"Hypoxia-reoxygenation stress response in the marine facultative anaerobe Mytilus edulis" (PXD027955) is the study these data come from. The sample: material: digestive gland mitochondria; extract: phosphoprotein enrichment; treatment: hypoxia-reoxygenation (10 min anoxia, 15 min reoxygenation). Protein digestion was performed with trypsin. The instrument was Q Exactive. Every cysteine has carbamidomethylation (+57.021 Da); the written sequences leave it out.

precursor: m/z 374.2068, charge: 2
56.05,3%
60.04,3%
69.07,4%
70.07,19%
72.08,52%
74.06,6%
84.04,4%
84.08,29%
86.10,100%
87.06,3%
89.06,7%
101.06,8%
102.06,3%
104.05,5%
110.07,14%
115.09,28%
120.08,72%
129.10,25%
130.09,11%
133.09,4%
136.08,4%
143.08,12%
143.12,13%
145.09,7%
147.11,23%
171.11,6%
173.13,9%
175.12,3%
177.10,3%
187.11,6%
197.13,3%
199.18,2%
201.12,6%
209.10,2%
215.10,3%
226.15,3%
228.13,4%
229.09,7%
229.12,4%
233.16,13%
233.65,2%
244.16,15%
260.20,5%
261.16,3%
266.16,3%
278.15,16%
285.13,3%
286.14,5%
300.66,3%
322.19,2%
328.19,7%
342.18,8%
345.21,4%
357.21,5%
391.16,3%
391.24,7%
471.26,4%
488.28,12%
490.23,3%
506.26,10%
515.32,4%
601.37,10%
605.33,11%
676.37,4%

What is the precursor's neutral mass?
By the relation M = (m/z − 1.00728) × 2, M is 746.399 Da.

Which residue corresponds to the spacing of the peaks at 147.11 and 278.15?
For a gap of 131.04, the match is methionine (M), with residue mass 131.04.

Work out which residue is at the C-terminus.
Lysine (K)

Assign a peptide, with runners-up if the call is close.
AAVDIMK
Estimated probability: 99%

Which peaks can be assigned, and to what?
86.10 is immonium L/I, 72.08 is immonium V, 84.08 is immonium K-NH3, 115.09 is a2, 129.10 is y1-H2O, 147.11 is y1, 278.15 is y2, 143.12 is internal AV-CO, 143.08 is b2, 130.09 is y1-NH3, 605.33 is y5, 506.26 is y4, 391.24 is y3, 328.19 is internal VDI, 201.12 is internal DI-CO, 171.11 is internal AV, 187.11 is internal VD-CO, 104.05 is immonium M, 286.14 is internal AVD, 676.37 is y6, 229.12 is internal DI, 215.10 is internal VD
Likely co-fragmented peptide: M[+15.9949]KDVLGITPK (3+), giving 244.16 is y2, 345.21 is y3, 391.16 is b3, 490.23 is b4, 515.32 is y5